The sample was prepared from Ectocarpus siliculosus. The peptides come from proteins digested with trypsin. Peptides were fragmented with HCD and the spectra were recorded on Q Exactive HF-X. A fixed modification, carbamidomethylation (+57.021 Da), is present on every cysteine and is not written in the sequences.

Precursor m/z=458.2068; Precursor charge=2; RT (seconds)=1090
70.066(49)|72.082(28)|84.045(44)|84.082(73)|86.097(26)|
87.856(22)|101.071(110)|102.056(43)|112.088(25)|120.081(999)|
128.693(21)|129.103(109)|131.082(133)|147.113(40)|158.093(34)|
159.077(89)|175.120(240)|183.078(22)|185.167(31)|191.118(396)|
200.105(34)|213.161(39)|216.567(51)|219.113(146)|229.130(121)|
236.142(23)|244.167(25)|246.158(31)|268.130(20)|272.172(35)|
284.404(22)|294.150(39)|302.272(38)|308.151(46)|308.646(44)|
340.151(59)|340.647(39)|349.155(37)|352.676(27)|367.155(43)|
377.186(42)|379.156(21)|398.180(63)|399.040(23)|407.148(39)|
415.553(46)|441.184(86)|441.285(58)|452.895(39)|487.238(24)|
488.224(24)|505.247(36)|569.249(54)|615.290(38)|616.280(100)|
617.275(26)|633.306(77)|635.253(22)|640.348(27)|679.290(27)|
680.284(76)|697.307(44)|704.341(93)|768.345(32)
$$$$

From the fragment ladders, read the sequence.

The precursor m/z of 458.2068 at charge 2+ translates to a neutral mass of 914.399 Da.

y fragments, read from the C-terminus, starting with one water and one proton (19.018):
y1 147.113: +128.095 = K
y2 294.150: +147.037 = M(+15.99)
y3 441.184: +147.034 = M(+15.99)
y4 569.249: +128.065 = Q
y5 697.307: +128.058 = Q
y6 768.345: +71.038 = A
Mass difference, last y ion to MH+: 147.06 = F

Matched peptide: FAQQM(+15.99)M(+15.99)K. Calculated mass: 914.399 Da.

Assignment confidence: 99%
Annotated peaks: 84.05 -> imm. Q-NH3, 84.08 -> imm. K-NH3, 101.07 -> imm. Q, 120.08 -> imm. F, 129.10 -> y1-H2O, 147.11 -> y1, 191.12 -> a2, 200.11 -> internal-AQ, 219.11 -> b2, 294.15 -> y2, 340.65 -> y5-NH3^2, 349.16 -> y5^2, 377.19 -> y3-CH4SO, 441.18 -> y3, 505.25 -> y4-CH4SO, 569.25 -> y4, 633.31 -> y5-CH4SO, 680.28 -> y5-NH3, 697.31 -> y5, 704.34 -> y6-CH4SO, 768.35 -> y6